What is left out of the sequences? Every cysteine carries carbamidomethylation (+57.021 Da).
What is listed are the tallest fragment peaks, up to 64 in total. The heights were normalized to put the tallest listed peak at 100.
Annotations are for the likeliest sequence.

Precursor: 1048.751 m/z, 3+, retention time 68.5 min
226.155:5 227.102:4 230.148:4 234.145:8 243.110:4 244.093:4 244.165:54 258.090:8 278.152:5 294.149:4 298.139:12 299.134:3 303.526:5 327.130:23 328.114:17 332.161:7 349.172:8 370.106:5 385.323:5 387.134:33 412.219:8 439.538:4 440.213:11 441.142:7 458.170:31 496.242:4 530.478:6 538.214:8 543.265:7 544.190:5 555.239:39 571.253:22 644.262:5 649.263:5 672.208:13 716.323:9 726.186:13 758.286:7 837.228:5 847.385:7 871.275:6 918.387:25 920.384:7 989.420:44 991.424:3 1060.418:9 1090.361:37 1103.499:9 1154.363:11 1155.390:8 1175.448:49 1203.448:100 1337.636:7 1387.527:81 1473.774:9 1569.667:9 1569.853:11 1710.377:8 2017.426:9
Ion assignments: 234.145 [y2]; 349.172 [y3]; 496.242 [y4]; 716.323 [y6]; 1060.418 [y9]; 1175.448 [y10]; 1387.527 [y12]; 758.286 [b6]; 1090.361 [b9]; 1203.448 [b10]; 327.130 [int. PDN]; 328.114 [int. DPD]; 440.213 [int. IPDN]; 555.239 [int. PDNLD]; 672.208 [int. PDDDND]
Ranking: {"GWFDHDCDGIPDNLDPDDDNDGYFDSK": "90%"}
PTMs: only the fixed ones | Calculated mass: 3143.1999 Da | Matched intensity: 47% | Bonds covered: 10 of 26 | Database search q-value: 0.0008 | Measured neutral mass: 3143.231 Da | Order not fixed by the main ion series: G1-D6, C7-G9, P11-D15, P16-D17, D19-D21, G22-Y23, S26-K27

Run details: Sample source (organism): Schistosoma mansoni. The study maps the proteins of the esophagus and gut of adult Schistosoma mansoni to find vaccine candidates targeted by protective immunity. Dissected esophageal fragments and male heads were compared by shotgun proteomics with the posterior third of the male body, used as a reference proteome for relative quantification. Recorded for this sample: material: esophageal fragment; time: adult, 45 days after mouse infection. Enzyme used for proteolysis: trypsin.